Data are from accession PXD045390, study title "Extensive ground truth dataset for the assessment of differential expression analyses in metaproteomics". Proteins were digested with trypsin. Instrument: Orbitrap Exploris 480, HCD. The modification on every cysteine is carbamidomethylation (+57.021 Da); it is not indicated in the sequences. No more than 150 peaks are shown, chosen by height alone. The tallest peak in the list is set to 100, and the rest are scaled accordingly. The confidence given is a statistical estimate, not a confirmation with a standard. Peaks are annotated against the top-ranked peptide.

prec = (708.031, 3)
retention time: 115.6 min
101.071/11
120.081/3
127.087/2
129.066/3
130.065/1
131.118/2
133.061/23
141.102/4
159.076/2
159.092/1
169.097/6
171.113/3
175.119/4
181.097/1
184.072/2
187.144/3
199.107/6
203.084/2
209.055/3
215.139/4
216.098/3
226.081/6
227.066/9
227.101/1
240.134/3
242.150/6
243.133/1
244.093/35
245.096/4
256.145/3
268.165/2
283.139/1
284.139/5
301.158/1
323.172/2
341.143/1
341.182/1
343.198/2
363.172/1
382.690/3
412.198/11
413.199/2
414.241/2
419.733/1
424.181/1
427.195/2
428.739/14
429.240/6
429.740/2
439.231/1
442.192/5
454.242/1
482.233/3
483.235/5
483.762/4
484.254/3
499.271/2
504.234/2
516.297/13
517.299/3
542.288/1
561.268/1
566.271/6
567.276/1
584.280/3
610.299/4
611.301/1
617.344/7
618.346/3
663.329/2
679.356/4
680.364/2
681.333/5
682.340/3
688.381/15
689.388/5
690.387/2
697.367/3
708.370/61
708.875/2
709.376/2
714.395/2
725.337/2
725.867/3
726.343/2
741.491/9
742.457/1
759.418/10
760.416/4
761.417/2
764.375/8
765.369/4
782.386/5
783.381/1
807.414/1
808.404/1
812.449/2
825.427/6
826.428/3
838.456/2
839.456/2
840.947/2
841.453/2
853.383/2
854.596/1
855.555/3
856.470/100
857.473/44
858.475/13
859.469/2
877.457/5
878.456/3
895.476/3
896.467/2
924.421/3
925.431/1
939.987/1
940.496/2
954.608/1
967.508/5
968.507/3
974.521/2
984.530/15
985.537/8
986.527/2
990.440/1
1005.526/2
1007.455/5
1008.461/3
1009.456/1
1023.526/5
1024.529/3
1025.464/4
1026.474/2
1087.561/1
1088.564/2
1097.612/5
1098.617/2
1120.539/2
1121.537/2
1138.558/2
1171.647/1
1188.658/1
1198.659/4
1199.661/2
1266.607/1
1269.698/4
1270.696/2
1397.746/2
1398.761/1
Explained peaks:
175.119 → y1 +R
516.297 → y4 +PIM
617.344 → y5 +T
688.381 → y6 +A
759.418 → y7 +A
856.470 → y8 +P
428.739 → y8²⁺
984.530 → y9 +Q
1097.612 → y10 +L
1198.659 → y11 +T
1269.698 → y12 +A
1397.746 → y13 +Q
840.947 → y15²⁺ +PW
244.093 → b2 +DQ
341.143 → b3 +P
442.192 → b4 +T
853.383 → b7 +PWQ
924.421 → b8 +A
1025.464 → b9 +T
1138.558 → b10 +L
1266.607 → b11 +Q
499.271 → y4-NH3
838.456 → y8-H2O
419.733 → y8-H2O²⁺
967.508 → y9-NH3
483.762 → y9-H2O²⁺
484.254 → y9-NH3²⁺
226.081 → b2-H2O
227.066 → b2-NH3
424.181 → b4-H2O
1007.455 → b9-H2O
1120.539 → b10-H2O
216.098 → a2
141.102 → internal PA-CO
169.097 → internal PA
171.113 → internal PT-CO
181.097 → internal PT-H2O
187.144 → internal TL-CO
199.107 → internal PT
215.139 → internal TL
240.134 → internal PAA
242.150 → internal LQ
256.145 → internal PW-CO
284.139 → internal PW
341.182 → internal PAAT
343.198 → internal TLQ
412.198 → internal PWQ
483.235 → internal PWQA
584.280 → internal PWQAT
610.299 → internal PTPWQ
681.333 → internal PTPWQA
697.367 → internal PWQATL
101.071 → Q immonium
159.092 → W immonium
245.096 → b2 isotope
413.199 → internal PWQ isotope
429.240 → y8²⁺ isotope
429.740 → y8²⁺ 2nd isotope
517.299 → y4 isotope
611.301 → internal PTPWQ isotope
618.346 → y5 isotope
682.340 → internal PTPWQA isotope
689.388 → y6 isotope
690.387 → y6 2nd isotope
760.416 → y7 isotope
761.417 → y7 2nd isotope
839.456 → y8-H2O isotope
841.453 → y15²⁺ isotope
857.473 → y8 isotope
858.475 → y8 2nd isotope
925.431 → b8 isotope
968.507 → y9-NH3 isotope
985.537 → y9 isotope
1008.461 → b9-H2O isotope
1009.456 → b9-H2O 2nd isotope
1026.474 → b9 isotope
1098.617 → y10 isotope
1121.537 → b10-H2O isotope
1199.661 → y11 isotope
1270.696 → y12 isotope
1398.761 → y13 isotope
Leading candidate: DQPTPWQATLQPAATPIMR
Estimated confidence: 99%
Runners-up: none found
Chemical formula: C94H148N26O28S; Theoretical neutral mass: 2121.0677 Da; Share of listed intensity explained: 68%; Bond coverage: 14 of 18; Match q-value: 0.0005; Observed mass: 2121.071 Da; Cleavage: one end was not made by the enzyme